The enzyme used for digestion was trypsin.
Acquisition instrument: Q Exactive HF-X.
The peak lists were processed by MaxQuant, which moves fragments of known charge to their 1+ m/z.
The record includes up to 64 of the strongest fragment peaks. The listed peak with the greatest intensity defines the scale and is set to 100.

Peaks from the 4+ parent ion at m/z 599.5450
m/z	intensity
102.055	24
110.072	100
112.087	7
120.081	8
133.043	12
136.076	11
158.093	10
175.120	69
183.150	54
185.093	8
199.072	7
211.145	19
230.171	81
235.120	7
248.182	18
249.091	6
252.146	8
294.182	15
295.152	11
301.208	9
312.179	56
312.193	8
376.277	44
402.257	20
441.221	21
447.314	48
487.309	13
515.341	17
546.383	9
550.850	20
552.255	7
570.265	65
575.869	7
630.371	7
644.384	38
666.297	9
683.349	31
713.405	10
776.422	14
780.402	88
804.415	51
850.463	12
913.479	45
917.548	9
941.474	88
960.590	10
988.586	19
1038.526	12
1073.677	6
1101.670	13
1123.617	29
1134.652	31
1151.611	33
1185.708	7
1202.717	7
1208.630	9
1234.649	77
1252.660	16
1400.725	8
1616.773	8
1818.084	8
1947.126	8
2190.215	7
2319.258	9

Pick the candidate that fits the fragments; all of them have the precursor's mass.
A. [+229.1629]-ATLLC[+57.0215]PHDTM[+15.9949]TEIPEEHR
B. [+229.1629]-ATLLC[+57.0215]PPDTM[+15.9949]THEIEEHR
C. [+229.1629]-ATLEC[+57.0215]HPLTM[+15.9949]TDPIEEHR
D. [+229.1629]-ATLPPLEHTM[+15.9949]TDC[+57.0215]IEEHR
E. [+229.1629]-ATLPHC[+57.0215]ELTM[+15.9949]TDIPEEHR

Answer C: [+229.1629]-ATLEC[+57.0215]HPLTM[+15.9949]TDPIEEHR.

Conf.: high, 99%
Fragment matches: 110.072: H immonium; 941.474: b6; 780.402: y6; 230.171: tag ion; 1234.649: b9-H2O; 175.120: y1; 570.265: y4; 312.179: y2; 183.150: int PL-CO; 804.415: b5; 913.479: a6; 644.384: b4; 1151.611: b8; 683.349: y5; 1123.617: a8; 102.055: E immonium; 441.221: y3; 402.257: b2; 211.145: int PL; 515.341: b3; 1252.660: b9; 294.182: int PLT-H2O; 776.422: a5; 1038.526: b7; 133.043: C(cam) immonium; 295.152: y2-NH3; 158.093: y1-NH3; 301.208: b1; 312.193: int PLT; 552.255: y4-H2O; 235.120: int HP; 112.087: R-NH3 immonium; 249.091: int TM[+15.9949]